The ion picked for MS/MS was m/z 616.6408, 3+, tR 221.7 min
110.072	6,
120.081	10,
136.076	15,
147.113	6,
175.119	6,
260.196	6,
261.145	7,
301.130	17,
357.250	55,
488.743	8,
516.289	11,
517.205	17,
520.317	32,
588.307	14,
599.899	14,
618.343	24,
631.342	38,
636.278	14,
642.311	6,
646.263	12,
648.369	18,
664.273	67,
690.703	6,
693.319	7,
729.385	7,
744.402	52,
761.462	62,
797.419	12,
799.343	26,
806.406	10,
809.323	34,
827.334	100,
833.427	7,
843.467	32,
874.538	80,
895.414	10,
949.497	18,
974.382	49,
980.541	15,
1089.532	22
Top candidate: YHTDFYM(+15.99)LLQYPLK - near certain
Modified residues: oxidation on M7
Monoisotopic mass: 1846.8964 Da
Share of listed intensity explained: 70%
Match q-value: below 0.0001
Source protein: aspartate--tRNA ligase (BN1205_046930, V4ZGI5)
Protein positions: 656-669
Taxon: Toxoplasma gondii
Residues the ladder does not order: Y1-H2, T3-D4
Matched peaks: y1 = 147.113, y2 = 260.196, y3 = 357.250, y4 = 520.317, y5 = 648.369, y6 = 761.462, y7 = 874.538, b2 = 301.130, b4 = 517.205, b5 = 664.273, b6 = 827.334, b7 = 974.382, y5-NH3 = 631.342, b5-H2O = 646.263, b6-H2O = 809.323, a5 = 636.278, a6 = 799.343, imm H = 110.072, imm F = 120.081, imm Y = 136.076

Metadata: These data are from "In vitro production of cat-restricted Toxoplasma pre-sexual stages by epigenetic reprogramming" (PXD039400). Organisms in this study: Homo sapiens and Toxoplasma gondii RH. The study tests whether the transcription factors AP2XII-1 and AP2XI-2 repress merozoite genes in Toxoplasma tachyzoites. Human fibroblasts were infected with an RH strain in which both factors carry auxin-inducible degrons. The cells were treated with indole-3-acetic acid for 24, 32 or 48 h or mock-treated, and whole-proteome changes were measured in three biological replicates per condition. The sample: strain: RH AP2XII-1 mAID / AP2XI-2 mAID; material: infected human foreskin fibroblast cells; genotype: AP2XII-1 and AP2XI-2 conditional double knockdown (auxin-inducible degron); treatment: indole-3-acetic acid (AP2 depletion); time: 48 h; medium: DMEM with 10% fetal bovine serum. The proteins were cleaved with trypsin. Instrument of acquisition: Q Exactive HF.